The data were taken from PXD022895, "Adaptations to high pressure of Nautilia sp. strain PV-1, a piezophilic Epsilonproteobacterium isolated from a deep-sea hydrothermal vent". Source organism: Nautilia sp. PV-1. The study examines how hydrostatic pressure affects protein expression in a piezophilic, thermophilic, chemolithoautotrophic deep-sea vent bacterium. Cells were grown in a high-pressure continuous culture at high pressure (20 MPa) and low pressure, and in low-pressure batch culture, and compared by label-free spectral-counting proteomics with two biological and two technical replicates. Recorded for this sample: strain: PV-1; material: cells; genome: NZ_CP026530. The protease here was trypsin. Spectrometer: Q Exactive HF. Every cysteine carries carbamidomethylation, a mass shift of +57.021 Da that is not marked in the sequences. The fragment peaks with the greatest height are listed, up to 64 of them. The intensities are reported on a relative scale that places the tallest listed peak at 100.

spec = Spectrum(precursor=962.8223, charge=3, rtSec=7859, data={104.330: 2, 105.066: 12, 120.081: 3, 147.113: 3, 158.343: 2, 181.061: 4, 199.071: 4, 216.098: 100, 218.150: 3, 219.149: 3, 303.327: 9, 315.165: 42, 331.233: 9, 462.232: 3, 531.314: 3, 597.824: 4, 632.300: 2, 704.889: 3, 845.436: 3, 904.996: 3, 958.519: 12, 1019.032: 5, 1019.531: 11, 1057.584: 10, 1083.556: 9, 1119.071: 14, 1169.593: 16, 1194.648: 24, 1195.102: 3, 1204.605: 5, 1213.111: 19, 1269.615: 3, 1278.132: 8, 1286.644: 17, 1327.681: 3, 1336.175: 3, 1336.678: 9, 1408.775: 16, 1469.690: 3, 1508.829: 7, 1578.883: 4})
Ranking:
1. SQVFSTAEDNQTAVTIHVLQGEAELAK [99%]
Modifications: none; Calculated monoisotopic mass: 2885.4407 Da; Bond coverage: 17 of 26; Source protein: Chaperone protein DnaK (dnaK, B9L8Z0); Position in protein: 418-444; Measured neutral mass: 2885.445 Da
Labelled peaks:
147.113 y1 +K
218.150 y2 +A
331.233 y3 +L
531.314 y5 +AE
845.436 y8 +QGE
958.519 y9 +L
1057.584 y10 +V
1194.648 y11 +H
597.824 y11(2+)
1408.775 y13 +TI
704.889 y13(2+)
1578.883 y15 +AV
1019.032 y19(2+)
1083.556 y20(2+) +E
1119.071 y21(2+) +A
1169.593 y22(2+) +T
1213.111 y23(2+) +S
1286.644 y24(2+) +F
1336.175 y25(2+) +V
216.098 b2 +SQ
315.165 b3 +V
462.232 b4 +F
1204.605 y23-17(2+)
1278.132 y24-17(2+)
199.071 b2-17
632.300 b6-18
1269.615 b24-18(2+)
120.081 imm(F)
1019.531 y19(2+) iso1
1336.678 y25(2+) iso1